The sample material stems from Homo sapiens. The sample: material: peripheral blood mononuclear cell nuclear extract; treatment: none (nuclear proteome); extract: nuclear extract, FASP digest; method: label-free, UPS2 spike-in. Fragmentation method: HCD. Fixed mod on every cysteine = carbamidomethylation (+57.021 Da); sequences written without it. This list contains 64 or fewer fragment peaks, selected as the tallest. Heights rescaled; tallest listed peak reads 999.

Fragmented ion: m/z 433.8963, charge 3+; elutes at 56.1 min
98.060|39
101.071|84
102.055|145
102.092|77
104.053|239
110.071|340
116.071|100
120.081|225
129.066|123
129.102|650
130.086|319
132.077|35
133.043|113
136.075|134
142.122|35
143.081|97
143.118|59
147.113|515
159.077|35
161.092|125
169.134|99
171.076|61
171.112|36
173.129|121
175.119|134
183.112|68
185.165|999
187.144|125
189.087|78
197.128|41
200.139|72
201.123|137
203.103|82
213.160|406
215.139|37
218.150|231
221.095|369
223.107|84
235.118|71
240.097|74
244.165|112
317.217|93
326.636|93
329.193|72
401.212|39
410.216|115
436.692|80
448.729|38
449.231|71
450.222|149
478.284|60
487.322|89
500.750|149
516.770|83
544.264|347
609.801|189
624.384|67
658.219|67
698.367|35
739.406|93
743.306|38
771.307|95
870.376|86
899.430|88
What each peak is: imm(H) 110.071 | y(1)-H2O 129.102 | y(1)-NH3 130.086 | imm(C(cam)) 133.043 | internal GI-CO 143.118 | y(1) 147.113 | internal ST-CO 161.092 | internal ST-H2O 171.076 | internal GI 171.112 | a(2) 185.165 | internal ST 189.087 | y(2)-H2O 200.139 | y(2)-NH3 201.123 | b(2) 213.160 | y(2) 218.150 | y(5)++ 244.165 | y(3) 317.217 | y(8)++ 450.222 | y(5) 487.322 | y(9)++ 500.750 | y(10)++ 544.264 | y(6) 624.384 | y(7) 739.406 | b(8) 870.376 | y(8) 899.430
Proposed peptides:
* VISTCDHGIVAK - 0.99
Chemical formula: C55H94N16O18S
Calculated mass: 1298.6653 Da
Cleavages seen: 10 of 11
Protein match: H/ACA ribonucleoprotein complex subunit DKC1 (DKC1, O60832)
Position in protein: 354-365
Species: Homo sapiens
Neutral mass: 1298.667 Da